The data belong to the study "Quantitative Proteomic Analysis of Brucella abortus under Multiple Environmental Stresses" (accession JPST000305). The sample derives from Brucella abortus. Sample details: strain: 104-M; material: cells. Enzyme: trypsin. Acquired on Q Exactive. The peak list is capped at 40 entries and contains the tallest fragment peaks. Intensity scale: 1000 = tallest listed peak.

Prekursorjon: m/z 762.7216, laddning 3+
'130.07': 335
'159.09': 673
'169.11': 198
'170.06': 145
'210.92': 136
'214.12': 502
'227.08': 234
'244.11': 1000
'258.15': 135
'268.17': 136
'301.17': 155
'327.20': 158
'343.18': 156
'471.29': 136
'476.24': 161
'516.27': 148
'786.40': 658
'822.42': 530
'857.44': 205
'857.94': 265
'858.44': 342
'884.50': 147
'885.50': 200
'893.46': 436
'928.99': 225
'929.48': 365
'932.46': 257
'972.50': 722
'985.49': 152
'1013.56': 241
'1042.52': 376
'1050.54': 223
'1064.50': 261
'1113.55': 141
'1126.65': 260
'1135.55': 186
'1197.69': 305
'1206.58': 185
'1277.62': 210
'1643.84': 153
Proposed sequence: none found
Measured neutral mass: 2285.143 Da